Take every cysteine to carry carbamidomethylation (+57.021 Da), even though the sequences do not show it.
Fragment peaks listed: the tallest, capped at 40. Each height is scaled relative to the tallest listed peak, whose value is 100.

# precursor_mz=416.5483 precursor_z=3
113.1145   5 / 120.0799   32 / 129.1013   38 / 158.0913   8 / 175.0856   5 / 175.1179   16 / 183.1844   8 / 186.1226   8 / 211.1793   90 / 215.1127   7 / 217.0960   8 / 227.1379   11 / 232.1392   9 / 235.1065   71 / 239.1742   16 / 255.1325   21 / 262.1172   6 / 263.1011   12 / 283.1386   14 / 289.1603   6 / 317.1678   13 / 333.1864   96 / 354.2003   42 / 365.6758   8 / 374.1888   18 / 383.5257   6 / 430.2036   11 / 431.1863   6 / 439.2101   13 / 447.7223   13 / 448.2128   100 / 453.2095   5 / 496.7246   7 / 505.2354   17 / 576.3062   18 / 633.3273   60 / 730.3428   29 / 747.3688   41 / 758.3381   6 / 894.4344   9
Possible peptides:
#1 (+26.02)-VLDFNGKDTGR, probability 0.90
Calculated monoisotopic mass: 1246.6306 Da
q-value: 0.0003
Protein match: Large ribosomal subunit protein uL4 (rplD, A5FMY0)
Location: 5-15
Order not shown by the fragments: V1-L2
Peak assignments: immonium F 120.08, y1-NH3 158.09, y1 175.12, internal GK 186.12, a2 211.18, y2-NH3 215.11, y2 232.14, internal DF-CO 235.11, b2 239.17, internal FN 262.12, internal DF 263.10, y6²⁺ 317.17, y3 333.19, b3 354.20, y7-NH3²⁺ 365.68, y7²⁺ 374.19, y4-H2O 430.20, y4-NH3 431.19, y8-NH3²⁺ 439.21, y8²⁺ 447.72, y4 448.21, y9-NH3²⁺ 496.72, y9²⁺ 505.24, y5 576.31, y6 633.33, y7-NH3 730.34, y7 747.37, y8 894.43

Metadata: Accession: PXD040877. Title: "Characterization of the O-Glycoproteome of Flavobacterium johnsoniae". The origin of the sample is Flavobacterium johnsoniae UW101. Conditions of this sample: strain: UW101; material: soluble fraction; extract: SDS-PAGE gel bands, trypsin digest. Proteolytic enzyme: trypsin. These spectra were measured on Orbitrap Fusion Lumos.